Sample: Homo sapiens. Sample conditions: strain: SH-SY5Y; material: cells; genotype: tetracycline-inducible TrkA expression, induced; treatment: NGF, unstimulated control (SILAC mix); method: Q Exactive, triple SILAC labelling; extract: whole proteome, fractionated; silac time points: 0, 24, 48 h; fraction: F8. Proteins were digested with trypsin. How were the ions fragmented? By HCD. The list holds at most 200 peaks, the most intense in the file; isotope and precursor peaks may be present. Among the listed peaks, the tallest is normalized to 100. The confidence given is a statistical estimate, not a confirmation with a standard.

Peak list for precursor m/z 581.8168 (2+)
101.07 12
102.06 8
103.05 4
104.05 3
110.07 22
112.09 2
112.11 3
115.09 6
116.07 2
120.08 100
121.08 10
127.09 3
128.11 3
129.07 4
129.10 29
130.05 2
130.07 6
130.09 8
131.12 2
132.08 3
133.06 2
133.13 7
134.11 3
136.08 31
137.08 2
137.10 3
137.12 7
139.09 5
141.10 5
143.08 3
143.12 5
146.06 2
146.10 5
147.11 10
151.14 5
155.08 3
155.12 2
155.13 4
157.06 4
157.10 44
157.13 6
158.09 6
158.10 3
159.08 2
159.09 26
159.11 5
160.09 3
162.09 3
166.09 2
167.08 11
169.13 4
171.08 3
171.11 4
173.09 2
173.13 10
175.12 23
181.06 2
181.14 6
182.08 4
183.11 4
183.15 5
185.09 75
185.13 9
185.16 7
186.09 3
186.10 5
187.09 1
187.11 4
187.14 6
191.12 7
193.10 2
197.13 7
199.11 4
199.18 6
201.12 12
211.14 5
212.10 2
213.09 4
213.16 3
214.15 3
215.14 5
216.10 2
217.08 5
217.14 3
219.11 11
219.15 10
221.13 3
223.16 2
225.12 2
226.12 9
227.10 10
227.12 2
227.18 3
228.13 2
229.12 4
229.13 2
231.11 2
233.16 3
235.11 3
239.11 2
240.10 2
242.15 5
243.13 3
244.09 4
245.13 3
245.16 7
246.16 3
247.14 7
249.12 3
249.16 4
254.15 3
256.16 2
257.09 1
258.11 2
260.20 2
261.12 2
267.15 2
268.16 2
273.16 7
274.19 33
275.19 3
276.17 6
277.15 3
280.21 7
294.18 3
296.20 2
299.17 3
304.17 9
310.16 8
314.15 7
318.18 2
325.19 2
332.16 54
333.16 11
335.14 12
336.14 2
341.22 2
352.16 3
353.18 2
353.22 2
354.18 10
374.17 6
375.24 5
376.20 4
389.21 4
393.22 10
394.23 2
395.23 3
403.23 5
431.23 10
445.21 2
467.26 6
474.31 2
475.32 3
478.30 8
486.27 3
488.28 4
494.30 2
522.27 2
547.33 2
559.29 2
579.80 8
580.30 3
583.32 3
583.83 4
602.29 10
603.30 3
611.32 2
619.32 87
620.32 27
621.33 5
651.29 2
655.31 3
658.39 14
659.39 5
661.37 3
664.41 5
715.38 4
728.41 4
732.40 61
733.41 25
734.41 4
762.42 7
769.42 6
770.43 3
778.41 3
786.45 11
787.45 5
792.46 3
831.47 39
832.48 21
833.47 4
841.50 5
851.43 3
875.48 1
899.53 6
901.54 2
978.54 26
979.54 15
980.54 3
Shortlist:
1) [+42.0106]-AAFVLPEFAR (confident)
Modified residues: acetylation on the N-terminus; Chemical formula: C56H83N13O14; Monoisotopic mass: 1161.6182 Da; Error: +0.7 ppm; Intensity explained: 53%; Bonds covered: 8 of 9; Order not fixed by the main ion series: A1-A2
Fragment assignments: 102.06 Imm-E, 112.09 Imm-R-NH3, 120.08 Imm-F, 121.08 Imm-F isotope, 157.10 a2, 158.09 y1-NH3, 158.10 a2 isotope, 167.08 b2-H2O, 175.12 y1, 183.15 int(LP-CO), 185.09 b2, 185.16 int(VL-CO), 191.12 int(AF-CO), 199.11 int(PE-CO), 211.14 int(LP), 213.16 int(VL), 219.11 int(AF), 219.15 int(FV-CO), 227.10 int(PE), 229.13 y2-NH3, 246.16 y2, 247.14 int(FV), 304.17 a3, 310.16 y5^2+, 314.15 b3-H2O, 318.18 int(AFV), 332.16 b3, 333.16 b3 isotope, 374.17 int(PEF), 376.20 y3-NH3, 393.22 y3, 394.23 y3 isotope, 403.23 a4, 431.23 b4, 445.21 int(PEFA), 522.27 y4, 602.29 y5-NH3, 603.30 y5-NH3 isotope, 619.32 y5, 620.32 y5 isotope, 621.33 y5 2nd isotope, 715.38 y6-NH3, 732.40 y6, 733.41 y6 isotope, 734.41 y6 2nd isotope, 831.47 y7, 832.48 y7 isotope, 833.47 y7 2nd isotope, 978.54 y8, 979.54 y8 isotope, 980.54 y8 2nd isotope